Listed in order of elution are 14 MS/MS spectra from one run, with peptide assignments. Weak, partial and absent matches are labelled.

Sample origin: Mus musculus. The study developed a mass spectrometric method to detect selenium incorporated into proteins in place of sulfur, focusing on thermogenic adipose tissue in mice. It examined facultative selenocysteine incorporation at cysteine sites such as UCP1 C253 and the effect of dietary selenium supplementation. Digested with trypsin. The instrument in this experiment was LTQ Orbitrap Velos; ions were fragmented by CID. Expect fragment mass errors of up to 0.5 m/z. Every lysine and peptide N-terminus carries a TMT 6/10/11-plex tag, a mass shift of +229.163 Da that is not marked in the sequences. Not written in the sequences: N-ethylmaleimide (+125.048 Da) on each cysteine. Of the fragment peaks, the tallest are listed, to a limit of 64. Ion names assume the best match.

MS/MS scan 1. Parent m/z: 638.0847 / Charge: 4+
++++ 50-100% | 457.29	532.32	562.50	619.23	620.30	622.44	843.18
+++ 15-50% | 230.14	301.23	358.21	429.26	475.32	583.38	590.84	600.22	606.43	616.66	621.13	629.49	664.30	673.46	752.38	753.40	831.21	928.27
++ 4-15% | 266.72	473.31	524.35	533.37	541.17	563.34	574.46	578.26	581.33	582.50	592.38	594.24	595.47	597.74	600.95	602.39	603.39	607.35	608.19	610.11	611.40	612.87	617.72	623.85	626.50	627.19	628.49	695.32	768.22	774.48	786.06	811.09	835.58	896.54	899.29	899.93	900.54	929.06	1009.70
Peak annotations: no ion series assigned
Match: not identified
Observed mass: 2548.310 Da

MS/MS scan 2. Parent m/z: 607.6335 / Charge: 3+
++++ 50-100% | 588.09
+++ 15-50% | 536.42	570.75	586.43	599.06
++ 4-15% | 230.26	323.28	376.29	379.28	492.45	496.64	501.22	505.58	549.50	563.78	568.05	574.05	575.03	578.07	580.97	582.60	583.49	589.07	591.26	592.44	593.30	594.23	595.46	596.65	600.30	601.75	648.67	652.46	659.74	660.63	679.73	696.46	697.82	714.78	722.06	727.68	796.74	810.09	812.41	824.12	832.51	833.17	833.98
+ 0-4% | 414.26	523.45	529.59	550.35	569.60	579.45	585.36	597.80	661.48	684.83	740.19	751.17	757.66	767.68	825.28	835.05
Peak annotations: no ion series assigned
Match: no confident match
Observed mass: 1819.879 Da

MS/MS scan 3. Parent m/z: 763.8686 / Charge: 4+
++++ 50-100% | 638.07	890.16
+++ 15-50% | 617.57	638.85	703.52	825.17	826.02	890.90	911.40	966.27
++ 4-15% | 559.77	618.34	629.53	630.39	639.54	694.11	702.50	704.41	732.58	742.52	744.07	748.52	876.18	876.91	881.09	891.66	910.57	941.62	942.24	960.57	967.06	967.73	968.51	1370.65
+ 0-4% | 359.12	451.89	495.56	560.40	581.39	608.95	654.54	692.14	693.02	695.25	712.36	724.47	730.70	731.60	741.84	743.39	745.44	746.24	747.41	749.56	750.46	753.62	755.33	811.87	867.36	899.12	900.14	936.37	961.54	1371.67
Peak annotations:
* 638.07 = y(10)^2+
* 702.50 = y(11)^2+
* 910.57 = y(15)^2+
* 359.12 = b(1)
* 617.57 = b(7)^2+
* 703.52 = b(9)^2+
* 825.17 = b(11)^2+
* 890.16 = b(12)^2+
* 960.57 = b(21)^3+
Match: ESVKSEDGDDEEPPYRGPFCGR (0.90)
Elemental formula: C125[13C]8H200N32[15N]2O46S | Matched intensity: 45% | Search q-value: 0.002 | Observed mass: 3051.445 Da | Residues the ladder does not order: S2-D7, G8-D9, D10-E11, P13-G21

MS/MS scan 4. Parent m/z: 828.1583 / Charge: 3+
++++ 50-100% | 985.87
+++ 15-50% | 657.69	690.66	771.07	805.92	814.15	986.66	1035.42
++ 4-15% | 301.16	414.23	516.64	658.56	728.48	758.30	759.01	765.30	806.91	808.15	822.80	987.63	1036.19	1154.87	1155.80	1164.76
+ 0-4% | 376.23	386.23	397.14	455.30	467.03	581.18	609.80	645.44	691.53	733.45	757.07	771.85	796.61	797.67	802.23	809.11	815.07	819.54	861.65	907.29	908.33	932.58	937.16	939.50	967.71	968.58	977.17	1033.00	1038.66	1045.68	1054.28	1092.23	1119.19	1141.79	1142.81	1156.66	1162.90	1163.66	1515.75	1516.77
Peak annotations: no ion series assigned
Match: no confident match
Observed mass: 2481.453 Da

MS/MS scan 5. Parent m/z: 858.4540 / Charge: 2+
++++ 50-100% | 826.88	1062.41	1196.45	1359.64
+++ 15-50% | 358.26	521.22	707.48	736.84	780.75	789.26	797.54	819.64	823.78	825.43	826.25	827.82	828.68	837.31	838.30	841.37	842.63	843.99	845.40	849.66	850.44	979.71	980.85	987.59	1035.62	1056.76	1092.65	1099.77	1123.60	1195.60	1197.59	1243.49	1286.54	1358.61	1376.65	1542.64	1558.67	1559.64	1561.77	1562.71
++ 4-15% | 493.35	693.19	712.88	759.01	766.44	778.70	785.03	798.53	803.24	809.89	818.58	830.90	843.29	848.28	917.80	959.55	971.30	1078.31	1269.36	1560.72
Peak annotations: no ion series assigned
Match: not identified
Observed mass: 1714.893 Da

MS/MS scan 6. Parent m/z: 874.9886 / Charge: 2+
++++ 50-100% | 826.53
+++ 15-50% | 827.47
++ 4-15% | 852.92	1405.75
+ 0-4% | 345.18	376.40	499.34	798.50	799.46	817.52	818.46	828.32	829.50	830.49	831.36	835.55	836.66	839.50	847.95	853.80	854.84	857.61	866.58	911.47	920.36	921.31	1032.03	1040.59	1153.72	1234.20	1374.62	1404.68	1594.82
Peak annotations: no ion series assigned
Match: unidentified
Observed mass: 1747.963 Da

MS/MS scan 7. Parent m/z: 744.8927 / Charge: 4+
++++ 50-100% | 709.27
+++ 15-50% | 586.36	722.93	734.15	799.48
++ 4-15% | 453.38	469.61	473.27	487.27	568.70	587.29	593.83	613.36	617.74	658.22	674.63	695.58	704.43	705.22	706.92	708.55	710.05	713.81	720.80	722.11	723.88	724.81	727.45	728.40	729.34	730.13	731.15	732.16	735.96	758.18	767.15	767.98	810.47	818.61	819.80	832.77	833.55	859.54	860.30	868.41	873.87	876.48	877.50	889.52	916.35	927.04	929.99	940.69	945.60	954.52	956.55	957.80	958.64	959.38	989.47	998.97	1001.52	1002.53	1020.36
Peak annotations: no ion series assigned
Match: not identified
Observed mass: 2975.542 Da

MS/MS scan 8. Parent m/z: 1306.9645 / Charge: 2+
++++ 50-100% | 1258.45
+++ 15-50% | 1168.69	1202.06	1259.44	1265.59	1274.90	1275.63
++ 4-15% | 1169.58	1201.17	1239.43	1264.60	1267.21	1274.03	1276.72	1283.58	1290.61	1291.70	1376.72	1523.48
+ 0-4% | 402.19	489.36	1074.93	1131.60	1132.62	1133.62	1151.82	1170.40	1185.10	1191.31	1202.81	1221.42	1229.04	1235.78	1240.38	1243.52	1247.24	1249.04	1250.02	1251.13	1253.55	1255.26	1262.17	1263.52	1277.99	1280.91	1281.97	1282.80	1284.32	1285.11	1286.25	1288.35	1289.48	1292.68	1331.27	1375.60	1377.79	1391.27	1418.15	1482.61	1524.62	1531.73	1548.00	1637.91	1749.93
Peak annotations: no ion series assigned
Match: no confident match
Observed mass: 2611.914 Da

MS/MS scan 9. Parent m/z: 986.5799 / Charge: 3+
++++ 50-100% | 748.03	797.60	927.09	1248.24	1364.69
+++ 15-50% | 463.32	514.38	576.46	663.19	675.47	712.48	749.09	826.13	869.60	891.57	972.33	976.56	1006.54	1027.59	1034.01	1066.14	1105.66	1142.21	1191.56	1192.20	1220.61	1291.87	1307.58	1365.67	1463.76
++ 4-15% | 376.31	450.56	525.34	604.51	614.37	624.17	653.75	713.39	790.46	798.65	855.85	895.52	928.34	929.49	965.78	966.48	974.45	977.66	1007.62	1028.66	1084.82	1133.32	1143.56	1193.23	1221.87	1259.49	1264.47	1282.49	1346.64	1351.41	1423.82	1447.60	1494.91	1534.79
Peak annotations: no ion series assigned
Match: none found
Observed mass: 2956.718 Da

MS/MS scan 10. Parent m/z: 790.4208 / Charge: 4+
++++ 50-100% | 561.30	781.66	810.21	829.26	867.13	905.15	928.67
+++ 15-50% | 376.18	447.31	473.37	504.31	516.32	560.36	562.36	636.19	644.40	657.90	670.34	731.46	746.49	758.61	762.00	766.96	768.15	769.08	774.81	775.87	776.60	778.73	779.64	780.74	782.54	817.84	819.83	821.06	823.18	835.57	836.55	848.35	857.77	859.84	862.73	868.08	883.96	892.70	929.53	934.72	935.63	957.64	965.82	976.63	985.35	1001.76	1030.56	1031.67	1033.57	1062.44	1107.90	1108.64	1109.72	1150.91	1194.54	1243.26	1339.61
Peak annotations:
* 376.18 = y(1)
* 447.31 = y(2)
* 561.30 = y(3)
* 731.46 = y(5)
* 862.73 = y(15)^2+
* 985.35 = y(17)^2+
* 1033.57 = y(18)^2+
* 774.81 = b(12)^2+
* 848.35 = b(13)^2+
* 883.96 = b(14)^2+
* 957.64 = b(15)^2+
* 657.90 = b(16)^3+
* 1150.91 = b(19)^2+
* 810.21 = b(21)^3+
* 1243.26 = b(22)^2+
* 829.26 = b(22)^3+
* 867.13 = b(23)^3+
* 905.15 = b(24)^3+
* 928.67 = b(25)^3+
* 562.36 = y(3) 13C
Match: HLVGGERDPMNLFAFGDVDGAGINAK (0.98)
Elemental formula: C134[13C]8H222N36[15N]2O41S | Matched intensity: 41% | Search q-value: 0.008 | Observed mass: 3157.654 Da | Residues the ladder does not order: H1-D8, M10-N11, D17-D19, G20-A21

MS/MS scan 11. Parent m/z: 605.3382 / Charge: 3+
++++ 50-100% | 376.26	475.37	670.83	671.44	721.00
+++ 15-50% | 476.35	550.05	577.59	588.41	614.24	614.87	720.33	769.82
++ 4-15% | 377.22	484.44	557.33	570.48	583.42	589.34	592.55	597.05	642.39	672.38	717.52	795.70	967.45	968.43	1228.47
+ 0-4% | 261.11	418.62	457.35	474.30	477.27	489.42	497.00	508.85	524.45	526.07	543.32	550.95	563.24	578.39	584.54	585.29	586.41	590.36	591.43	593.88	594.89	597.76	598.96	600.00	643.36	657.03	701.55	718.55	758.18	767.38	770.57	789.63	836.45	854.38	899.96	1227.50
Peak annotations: no ion series assigned
Match: unidentified
Observed mass: 1812.993 Da

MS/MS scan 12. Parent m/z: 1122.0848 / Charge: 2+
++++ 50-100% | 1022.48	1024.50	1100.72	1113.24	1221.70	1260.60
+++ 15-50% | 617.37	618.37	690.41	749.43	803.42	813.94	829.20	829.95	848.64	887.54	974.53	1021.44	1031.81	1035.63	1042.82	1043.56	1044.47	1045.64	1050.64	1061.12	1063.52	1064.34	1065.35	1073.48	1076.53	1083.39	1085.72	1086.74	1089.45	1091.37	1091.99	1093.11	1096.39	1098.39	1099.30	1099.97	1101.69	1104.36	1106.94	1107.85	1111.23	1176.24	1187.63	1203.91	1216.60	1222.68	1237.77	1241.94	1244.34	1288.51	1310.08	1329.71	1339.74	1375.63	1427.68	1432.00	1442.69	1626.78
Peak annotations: no ion series assigned
Match: no reliable match
Observed mass: 2242.155 Da

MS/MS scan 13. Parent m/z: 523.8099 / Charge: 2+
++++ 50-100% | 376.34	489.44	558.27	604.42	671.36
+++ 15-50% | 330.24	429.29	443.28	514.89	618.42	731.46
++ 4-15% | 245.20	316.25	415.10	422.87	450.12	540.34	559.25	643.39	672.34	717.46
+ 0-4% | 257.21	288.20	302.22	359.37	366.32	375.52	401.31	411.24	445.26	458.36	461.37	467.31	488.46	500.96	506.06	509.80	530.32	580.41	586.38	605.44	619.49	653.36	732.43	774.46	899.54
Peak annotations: no ion series assigned
Match: unassigned
Observed mass: 1045.605 Da

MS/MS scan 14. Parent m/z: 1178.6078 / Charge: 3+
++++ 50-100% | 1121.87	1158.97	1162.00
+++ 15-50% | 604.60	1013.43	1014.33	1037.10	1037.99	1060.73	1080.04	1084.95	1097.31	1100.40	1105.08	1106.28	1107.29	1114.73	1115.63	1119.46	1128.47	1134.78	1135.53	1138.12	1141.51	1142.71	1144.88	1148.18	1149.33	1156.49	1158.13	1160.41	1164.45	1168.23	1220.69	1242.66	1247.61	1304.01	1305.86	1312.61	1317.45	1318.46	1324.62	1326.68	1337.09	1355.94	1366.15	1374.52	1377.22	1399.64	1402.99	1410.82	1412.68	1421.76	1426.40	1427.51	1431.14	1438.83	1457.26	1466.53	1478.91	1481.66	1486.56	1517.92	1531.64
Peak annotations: no ion series assigned
Match: no peptide assigned
Observed mass: 3532.802 Da